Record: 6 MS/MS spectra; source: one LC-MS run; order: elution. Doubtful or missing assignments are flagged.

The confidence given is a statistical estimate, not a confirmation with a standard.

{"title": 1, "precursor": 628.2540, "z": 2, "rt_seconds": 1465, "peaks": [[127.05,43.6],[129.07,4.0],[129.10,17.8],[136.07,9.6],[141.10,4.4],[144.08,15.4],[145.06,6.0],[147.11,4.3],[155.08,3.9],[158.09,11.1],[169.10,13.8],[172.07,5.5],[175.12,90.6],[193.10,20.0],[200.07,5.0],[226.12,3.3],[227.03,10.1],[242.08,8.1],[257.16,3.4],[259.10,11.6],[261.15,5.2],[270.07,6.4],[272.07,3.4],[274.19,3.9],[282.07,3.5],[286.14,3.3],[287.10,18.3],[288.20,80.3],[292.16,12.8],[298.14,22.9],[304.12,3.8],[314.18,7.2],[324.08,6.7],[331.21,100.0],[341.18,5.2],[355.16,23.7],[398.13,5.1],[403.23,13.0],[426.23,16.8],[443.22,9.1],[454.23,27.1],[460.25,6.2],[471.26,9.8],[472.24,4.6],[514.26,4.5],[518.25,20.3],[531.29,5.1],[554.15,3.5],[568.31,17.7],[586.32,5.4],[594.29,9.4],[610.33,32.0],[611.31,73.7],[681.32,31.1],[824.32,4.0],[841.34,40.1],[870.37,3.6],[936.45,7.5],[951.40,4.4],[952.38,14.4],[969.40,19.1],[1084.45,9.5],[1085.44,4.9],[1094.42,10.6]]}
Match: [Carbamidomethyl]-NDQC[Carbamidomethyl]YDDIR
Confidence: 85%
Elemental formula: C49H74N16O21S | Stretches of unproven order: none
What each peak is:
175.12  y1
288.20  y2
403.23  y3
518.25  y4
681.32  y5
841.34  y6
969.40  y7
172.07  b1
287.10  b2
158.09  y1-NH3
824.32  y6-NH3
951.40  y7-H2O
952.38  y7-NH3
270.07  b2-NH3
398.13  b3-NH3
144.08  a1
259.10  a2
554.15  int(C[Carbamidomethyl]YDD)
136.07  imm. Y

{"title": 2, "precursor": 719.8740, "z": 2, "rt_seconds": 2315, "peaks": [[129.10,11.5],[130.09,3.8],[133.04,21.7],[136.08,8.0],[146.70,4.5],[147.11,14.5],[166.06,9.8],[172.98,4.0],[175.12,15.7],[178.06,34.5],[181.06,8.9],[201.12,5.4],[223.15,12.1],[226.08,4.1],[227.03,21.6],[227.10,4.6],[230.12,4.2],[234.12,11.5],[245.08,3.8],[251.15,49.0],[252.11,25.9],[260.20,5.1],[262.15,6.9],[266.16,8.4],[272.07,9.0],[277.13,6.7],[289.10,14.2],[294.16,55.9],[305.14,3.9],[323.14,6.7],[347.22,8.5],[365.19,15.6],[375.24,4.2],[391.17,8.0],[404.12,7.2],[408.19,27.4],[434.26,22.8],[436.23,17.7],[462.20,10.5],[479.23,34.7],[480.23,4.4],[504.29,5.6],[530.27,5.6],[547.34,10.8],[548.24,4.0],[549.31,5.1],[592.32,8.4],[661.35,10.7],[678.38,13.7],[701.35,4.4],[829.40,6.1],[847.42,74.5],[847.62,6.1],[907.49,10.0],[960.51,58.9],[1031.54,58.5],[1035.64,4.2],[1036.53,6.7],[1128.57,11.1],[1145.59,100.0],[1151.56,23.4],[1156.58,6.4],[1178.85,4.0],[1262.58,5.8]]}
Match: [Carbamyl]-LHNAIEGGTQLSR
Confidence: 85%
Elemental formula: C59H99N21O21 | Stretches of unproven order: L1-H2, E6-G7, G8-Q10
What each peak is:
175.12  y1
262.15  y2
375.24  y3
661.35  y6
847.42  y8
960.51  y9
1031.54  y10
1145.59  y11
294.16  b2
408.19  b3
479.23  b4
592.32  b5
701.35  y7-NH3
829.40  y8-H2O
1128.57  y11-NH3
391.17  b3-NH3
462.20  b4-NH3
129.10  a1
266.16  a2
201.12  int(LS)
252.11  int(HN)
323.14  int(HNA)
436.23  int(HNAI)

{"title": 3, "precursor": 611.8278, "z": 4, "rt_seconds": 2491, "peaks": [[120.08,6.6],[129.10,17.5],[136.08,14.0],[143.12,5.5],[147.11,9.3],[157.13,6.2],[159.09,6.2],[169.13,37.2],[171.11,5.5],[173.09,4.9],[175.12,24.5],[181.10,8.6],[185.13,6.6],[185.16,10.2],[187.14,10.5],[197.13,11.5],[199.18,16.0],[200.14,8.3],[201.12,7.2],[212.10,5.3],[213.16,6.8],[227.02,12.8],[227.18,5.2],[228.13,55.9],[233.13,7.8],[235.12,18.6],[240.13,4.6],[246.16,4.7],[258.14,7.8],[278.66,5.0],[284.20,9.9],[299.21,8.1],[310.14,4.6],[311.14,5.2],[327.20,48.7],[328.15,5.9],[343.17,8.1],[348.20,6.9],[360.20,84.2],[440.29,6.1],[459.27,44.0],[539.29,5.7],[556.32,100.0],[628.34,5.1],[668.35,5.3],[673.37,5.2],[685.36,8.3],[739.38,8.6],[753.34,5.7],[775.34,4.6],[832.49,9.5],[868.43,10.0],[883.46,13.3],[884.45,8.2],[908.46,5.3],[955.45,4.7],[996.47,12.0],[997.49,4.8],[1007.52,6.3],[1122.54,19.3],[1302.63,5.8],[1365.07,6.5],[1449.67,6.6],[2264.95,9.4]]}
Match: [Carbamyl]-ALVLPHIASHHQVDPTEPVGGAR
Confidence: 40%
What each peak is:
175.12  y1
246.16  y2
360.20  y4
459.27  y5
556.32  y6
278.66  y6²⁺
685.36  y7
883.46  y9
228.13  b2
327.20  b3
440.29  b4
343.17  y4-NH3
539.29  y6-NH3
200.14  a2
299.21  a3
157.13  int(IA-CO)
169.13  int(PV-CO)
185.13  int(IA)
185.16  int(LV-CO)
197.13  int(PV)
213.16  int(LV)
235.12  int(PH)
348.20  int(LPH)

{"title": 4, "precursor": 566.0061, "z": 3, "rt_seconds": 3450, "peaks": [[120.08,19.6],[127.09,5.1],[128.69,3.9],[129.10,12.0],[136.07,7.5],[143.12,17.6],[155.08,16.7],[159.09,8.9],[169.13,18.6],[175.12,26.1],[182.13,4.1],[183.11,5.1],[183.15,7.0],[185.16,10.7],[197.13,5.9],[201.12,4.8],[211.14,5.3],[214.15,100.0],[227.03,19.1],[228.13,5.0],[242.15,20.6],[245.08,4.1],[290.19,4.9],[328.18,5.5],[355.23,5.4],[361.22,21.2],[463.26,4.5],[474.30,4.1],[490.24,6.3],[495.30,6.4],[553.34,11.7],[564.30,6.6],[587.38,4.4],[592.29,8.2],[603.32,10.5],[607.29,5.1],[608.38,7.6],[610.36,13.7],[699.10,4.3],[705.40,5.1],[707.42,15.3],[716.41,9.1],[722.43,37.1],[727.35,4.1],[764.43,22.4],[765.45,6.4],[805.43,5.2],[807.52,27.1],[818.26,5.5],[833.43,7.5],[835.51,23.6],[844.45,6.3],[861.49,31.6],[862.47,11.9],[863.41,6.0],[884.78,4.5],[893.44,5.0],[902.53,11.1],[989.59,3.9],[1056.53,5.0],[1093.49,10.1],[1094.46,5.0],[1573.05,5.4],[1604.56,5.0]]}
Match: [Carbamyl]-VRPVLNLPGPGPALPR
Confidence: 70%
What each peak is:
175.12  y1
553.34  y5
610.36  y6
707.42  y7
764.43  y8
861.49  y9
495.30  b4
608.38  b5
722.43  b6
835.51  b7
989.59  b9
844.45  y9-NH3
705.40  b6-NH3
807.52  a7

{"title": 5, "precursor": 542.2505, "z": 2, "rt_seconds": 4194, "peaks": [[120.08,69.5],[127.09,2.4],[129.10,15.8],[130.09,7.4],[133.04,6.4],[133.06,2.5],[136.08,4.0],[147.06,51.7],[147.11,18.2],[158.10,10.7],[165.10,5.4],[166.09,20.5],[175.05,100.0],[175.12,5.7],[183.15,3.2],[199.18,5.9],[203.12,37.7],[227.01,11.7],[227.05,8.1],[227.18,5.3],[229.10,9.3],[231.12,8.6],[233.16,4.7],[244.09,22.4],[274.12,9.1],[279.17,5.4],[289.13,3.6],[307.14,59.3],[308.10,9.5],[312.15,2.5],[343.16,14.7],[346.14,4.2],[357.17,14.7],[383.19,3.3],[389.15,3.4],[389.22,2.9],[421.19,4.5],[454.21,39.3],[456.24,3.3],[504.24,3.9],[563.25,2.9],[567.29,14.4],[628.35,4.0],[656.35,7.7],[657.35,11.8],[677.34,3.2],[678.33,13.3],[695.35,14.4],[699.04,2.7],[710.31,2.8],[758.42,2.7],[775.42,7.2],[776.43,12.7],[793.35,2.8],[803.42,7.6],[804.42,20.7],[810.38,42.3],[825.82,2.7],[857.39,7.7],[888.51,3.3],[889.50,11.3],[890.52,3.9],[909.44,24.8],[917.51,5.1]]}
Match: [Carbamyl]-MVDQLFC[Carbamidomethyl]K
Confidence: 90%
Elemental formula: C46H74N12O14S2 | Stretches of unproven order: none
What each peak is:
147.11  y1
307.14  y2
454.21  y3
567.29  y4
695.35  y5
810.38  y6
909.44  y7
175.05  b1
274.12  b2
389.15  b3
129.10  y1-H2O
130.09  y1-NH3
289.13  y2-H2O
678.33  y5-NH3
793.35  y6-NH3
147.06  a1
244.09  int(DQ)
308.10  int(FC[Carbamidomethyl])
343.16  int(VDQ)
357.17  int(DQL)
389.22  int(QLF)
421.19  int(LFC[Carbamidomethyl])
456.24  int(VDQL)
504.24  int(DQLF)
120.08  imm. F
133.04  imm. C(cam)

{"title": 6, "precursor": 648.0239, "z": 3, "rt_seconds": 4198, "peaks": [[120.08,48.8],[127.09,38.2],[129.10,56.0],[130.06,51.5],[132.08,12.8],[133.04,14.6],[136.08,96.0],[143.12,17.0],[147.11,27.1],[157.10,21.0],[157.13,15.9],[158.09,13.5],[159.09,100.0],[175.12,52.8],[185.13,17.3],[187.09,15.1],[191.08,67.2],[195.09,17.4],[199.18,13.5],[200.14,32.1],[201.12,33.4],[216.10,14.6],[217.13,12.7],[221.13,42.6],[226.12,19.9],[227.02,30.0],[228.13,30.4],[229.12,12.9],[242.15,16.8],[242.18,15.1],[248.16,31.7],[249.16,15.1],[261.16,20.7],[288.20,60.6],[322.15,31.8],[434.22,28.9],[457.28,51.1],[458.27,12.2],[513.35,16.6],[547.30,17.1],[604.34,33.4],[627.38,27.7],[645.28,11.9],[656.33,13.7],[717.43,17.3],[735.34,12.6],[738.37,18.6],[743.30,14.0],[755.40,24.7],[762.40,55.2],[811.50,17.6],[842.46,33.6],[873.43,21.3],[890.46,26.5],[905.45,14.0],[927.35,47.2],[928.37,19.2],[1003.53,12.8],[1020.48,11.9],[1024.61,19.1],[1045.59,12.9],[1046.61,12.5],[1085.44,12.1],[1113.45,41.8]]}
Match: NLEK[Carbamyl]QVLALQSQLADTK
Confidence: 85%
Elemental formula: C83H144N24O29 | Stretches of unproven order: N1-L2, E3-Q5, L7-A8, S11-Q12, A14-D15
What each peak is:
147.11  y1
248.16  y2
434.22  y4
547.30  y5
762.40  y7
890.46  y8
1003.53  y9
228.13  b2
656.33  b5
755.40  b6
129.10  y1-H2O
873.43  y8-NH3
738.37  b6-NH3
200.14  a2

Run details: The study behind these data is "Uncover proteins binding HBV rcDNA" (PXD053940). The sample was taken from Homo sapiens. Experimental condition: strain: HepG2-NTCP-K7; material: cell extract; time: 5 min; extract: streptavidin bead pull-down, urea elution. The sample was digested using trypsin. Peptides were fragmented with HCD and the spectra were recorded on Orbitrap Exploris 480.